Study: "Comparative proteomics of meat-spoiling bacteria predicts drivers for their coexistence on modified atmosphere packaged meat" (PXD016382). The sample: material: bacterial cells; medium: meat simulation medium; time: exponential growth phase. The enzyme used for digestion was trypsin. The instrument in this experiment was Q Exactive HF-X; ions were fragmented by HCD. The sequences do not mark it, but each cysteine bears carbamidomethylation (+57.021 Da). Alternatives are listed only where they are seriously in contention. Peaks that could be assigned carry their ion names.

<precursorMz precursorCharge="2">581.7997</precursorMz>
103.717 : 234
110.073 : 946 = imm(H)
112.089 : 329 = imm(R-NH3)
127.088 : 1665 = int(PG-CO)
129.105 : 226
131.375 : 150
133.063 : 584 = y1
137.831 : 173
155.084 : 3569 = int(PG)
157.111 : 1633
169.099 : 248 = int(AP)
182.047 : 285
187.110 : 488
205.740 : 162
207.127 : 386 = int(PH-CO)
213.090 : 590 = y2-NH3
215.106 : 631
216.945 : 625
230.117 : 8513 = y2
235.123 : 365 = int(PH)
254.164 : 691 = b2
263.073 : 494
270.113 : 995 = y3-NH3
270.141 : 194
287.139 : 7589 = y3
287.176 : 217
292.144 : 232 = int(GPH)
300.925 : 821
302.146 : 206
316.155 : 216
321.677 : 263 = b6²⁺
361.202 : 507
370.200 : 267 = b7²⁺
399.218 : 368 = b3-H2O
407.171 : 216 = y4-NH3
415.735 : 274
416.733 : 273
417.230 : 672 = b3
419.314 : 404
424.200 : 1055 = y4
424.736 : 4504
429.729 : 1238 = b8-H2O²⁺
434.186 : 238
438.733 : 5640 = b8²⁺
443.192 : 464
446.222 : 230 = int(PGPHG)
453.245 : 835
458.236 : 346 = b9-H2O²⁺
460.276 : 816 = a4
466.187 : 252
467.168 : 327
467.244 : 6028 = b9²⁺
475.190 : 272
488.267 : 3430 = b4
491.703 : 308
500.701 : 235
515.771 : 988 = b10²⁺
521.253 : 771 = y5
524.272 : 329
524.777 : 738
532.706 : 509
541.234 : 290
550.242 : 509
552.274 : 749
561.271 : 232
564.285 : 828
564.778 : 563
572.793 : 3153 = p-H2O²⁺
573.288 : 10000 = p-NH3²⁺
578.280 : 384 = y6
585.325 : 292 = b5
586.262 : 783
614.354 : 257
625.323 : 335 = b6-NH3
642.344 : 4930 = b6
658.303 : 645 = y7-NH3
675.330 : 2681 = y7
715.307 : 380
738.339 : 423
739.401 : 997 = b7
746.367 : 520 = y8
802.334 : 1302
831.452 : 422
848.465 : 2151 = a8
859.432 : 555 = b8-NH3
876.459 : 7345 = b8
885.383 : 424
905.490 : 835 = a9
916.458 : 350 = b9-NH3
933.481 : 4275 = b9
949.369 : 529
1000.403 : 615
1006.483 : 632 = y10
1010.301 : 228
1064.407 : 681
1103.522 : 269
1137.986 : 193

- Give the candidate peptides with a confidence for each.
  RPYAPGPHGPN
Confidence: firm, 99%